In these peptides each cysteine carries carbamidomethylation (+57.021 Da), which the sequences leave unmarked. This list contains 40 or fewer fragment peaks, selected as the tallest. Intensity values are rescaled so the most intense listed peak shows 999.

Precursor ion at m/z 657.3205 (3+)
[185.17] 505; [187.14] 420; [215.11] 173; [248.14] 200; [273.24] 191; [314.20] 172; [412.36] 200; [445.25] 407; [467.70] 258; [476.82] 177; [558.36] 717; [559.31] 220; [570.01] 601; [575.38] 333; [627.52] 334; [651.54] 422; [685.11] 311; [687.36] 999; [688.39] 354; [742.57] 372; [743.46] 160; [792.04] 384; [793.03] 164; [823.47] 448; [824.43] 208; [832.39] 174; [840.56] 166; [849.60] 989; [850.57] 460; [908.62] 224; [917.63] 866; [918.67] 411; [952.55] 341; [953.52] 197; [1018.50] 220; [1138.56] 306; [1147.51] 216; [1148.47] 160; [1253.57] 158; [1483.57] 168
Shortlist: {"K(+8.01)K(+8.01)DVDDDGEEK(+8.01)ELMER(+10.01)": "99%"}
Molecular formula: C54[13C]24H130N12[15N]10O33S
Calculated mass: 1968.9400 Da
Backbone bonds with an ion: 14 of 15
Source protein: ATP-binding cassette sub-family F member 1 (ABCF1, Q8NE71)
Residues: 85-100
Annotation: 185.17 y1, 273.24 b2, 314.20 y2, 412.36 y6(2+), 445.25 y3, 476.82 y7(2+), 558.36 y4, 559.31 y4 isotope, 570.01 y9(2+), 627.52 y10(2+), 651.54 p-18(3+), 685.11 y11(2+), 687.36 y5, 688.39 y5 isotope, 742.57 y12(2+), 792.04 y13(2+), 823.47 y6, 824.43 y6 isotope, 832.39 b7, 840.56 y14-18(2+), 849.60 y14(2+), 908.62 y15-18(2+), 917.63 y15(2+), 952.55 y7, 953.52 y7 isotope, 1018.50 b9, 1138.56 y9, 1147.51 b10, 1148.47 b10 isotope, 1253.57 y10, 1483.57 y12

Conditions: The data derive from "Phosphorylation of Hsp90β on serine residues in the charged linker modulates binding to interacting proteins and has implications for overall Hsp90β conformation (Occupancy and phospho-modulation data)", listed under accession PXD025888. Source organism: Homo sapiens. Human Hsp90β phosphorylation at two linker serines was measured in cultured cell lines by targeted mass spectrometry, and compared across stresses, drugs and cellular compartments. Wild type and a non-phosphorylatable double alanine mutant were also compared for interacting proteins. Instrument of acquisition: Orbitrap Fusion. Low-resolution MS/MS; allow 0.5 m/z on fragment masses.